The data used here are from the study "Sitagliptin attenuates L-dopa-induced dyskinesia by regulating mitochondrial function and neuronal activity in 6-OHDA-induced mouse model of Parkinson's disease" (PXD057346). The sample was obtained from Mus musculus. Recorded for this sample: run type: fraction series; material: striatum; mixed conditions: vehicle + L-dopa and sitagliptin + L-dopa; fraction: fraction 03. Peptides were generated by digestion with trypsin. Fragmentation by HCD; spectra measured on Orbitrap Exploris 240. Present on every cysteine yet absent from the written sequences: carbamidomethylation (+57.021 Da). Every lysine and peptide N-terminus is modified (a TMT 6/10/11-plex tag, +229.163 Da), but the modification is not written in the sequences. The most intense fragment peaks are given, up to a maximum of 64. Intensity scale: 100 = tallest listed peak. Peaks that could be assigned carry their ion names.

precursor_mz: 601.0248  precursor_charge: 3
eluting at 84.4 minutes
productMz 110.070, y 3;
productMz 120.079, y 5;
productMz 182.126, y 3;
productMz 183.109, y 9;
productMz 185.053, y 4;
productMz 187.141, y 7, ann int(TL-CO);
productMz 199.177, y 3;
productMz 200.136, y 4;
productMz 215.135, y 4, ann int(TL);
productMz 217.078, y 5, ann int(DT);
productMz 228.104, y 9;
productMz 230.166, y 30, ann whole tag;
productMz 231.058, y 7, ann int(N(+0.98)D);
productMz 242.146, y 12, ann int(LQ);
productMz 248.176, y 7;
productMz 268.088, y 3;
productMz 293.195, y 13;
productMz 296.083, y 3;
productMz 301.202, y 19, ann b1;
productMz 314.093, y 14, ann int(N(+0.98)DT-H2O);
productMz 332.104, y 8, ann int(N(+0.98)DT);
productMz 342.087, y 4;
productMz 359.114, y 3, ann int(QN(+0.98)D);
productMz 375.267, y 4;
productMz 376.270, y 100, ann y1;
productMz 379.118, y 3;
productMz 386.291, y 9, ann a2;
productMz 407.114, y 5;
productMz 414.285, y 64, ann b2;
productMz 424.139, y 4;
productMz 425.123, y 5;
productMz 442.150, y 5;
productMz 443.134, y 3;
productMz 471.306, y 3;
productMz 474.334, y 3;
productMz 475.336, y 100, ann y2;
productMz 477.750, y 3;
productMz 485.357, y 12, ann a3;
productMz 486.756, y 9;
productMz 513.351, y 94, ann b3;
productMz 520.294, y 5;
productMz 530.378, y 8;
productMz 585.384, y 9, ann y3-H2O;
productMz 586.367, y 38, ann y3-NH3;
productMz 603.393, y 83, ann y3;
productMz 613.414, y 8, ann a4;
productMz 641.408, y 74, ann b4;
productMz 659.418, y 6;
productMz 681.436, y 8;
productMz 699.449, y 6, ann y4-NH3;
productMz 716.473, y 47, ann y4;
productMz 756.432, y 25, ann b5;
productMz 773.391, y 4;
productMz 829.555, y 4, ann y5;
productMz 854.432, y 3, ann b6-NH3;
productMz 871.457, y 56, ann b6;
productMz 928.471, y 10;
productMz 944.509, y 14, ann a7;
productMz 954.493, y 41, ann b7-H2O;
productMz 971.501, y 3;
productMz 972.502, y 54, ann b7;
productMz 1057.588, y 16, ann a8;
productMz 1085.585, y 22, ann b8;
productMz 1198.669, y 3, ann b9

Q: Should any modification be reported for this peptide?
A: Yes. The peptide carries the following: deamidation on N5.

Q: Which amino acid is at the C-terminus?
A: Residue: lysine (K).

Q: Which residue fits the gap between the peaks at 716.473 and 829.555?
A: The peaks are 113.082 apart, matching leucine or isoleucine (L/I) with residue mass 113.084.

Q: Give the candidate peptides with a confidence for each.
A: ALVQN(+0.98)DTLLQVK
ID confidence: 99%

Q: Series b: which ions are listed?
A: b1, b2, b3, b4, b5, b6, b7, b8 and b9.

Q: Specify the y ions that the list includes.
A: y1, y2, y3, y4 and y5.